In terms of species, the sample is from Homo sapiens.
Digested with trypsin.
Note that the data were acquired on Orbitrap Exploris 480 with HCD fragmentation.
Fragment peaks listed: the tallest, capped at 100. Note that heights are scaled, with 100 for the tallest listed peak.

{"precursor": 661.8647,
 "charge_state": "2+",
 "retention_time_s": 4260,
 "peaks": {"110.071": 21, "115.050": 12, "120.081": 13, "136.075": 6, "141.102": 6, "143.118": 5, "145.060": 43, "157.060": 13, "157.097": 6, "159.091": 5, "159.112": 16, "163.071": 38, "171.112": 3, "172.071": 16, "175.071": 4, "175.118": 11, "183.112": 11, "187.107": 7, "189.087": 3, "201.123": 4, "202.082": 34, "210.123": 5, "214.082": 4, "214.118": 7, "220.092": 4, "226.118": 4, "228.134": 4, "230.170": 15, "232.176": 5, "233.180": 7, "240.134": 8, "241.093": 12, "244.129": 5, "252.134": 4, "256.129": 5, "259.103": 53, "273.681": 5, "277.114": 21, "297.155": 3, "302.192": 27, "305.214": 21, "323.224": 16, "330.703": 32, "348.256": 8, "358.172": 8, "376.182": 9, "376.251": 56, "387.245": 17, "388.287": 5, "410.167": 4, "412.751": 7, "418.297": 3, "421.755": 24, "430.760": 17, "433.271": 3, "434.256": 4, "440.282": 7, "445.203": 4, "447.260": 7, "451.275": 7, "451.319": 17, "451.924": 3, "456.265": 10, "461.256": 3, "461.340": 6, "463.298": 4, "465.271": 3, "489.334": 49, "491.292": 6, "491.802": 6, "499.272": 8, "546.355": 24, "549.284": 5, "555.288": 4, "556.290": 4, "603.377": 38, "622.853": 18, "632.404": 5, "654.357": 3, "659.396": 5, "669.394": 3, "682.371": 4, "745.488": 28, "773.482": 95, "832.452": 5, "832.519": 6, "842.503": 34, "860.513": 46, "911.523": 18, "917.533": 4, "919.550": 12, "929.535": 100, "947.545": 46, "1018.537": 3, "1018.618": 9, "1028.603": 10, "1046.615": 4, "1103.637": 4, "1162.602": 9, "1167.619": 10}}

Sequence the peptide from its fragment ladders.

The 2+ precursor ion, m/z 661.8647, has neutral mass 1321.715 Da.

y-ion series, C-terminus onward, starting at 19.018 (water plus a proton):
y2 163.071: +144.053 = a gap consistent with G + S
y3 220.092: +57.021 = G
y4 277.114: +57.022 = G
y5 376.182: +99.068 = V
Interval from the last y ion to the full peptide (MH+): 946.54 = unidentified residues

b ladder (N-terminus first), start = proton (1.007):
b1 376.251: +375.244 = A with the terminal +304.21
b2 489.334: +113.083 = L/I
b3 546.355: +57.021 = G
b4 603.377: +57.022 = G
b6 773.482: +170.105 = a gap consistent with A + V, or G + L/I
b7 860.513: +87.031 = S
b8 947.545: +87.032 = S
b9 1046.615: +99.070 = V
b10 1103.637: +57.022 = G
Going from the last b ion to the whole peptide (MH+ minus water): 201.07 = a gap consistent with N + S

Combined: (+304.21)-ALGG[170.105 Da]SSVGG[144.053 Da]. These steps give only the mass of each gap. L = Leu or Ile.

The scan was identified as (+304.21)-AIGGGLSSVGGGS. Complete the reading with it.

170.105 Da is GL, whose residues add up to 170.106.
144.053 Da is GS, whose residues add up to 144.053.
Calculated mass 1321.716 Da; observed 1321.715 Da.

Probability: 99%
Peak identities: 163.071 [y2] | 220.092 [y3] | 277.114 [y4] | 376.182 [y5] | 376.251 [b1] | 489.334 [b2] | 546.355 [b3] | 603.377 [b4] | 773.482 [b6] | 860.513 [b7] | 947.545 [b8] | 1046.615 [b9] | 1103.637 [b10] | 145.060 [y2-H2O] | 202.082 [y3-H2O] | 259.103 [y4-H2O] | 358.172 [y5-H2O] | 445.203 [y6-H2O] | 842.503 [b7-H2O] | 929.535 [b8-H2O] | 1028.603 [b9-H2O] | 348.256 [a1] | 461.340 [a2] | 745.488 [a6] | 832.519 [a7] | 919.550 [a8] | 1018.618 [a9] | 115.050 [GG internal] | 143.118 [IG-CO internal] | 157.060 [SS-H2O internal] | 157.097 [VG internal] | 159.112 [SV-CO internal] | 171.112 [IG internal] | 172.071 [GGG internal] | 175.071 [SS internal] | 183.112 [LS-H2O internal] | 187.107 [SV internal] | 201.123 [LS internal] | 214.118 [VGG internal] | 226.118 [SVG-H2O internal] | 228.134 [IGG internal] | 244.129 [SVG internal] | 305.214 [intact tag]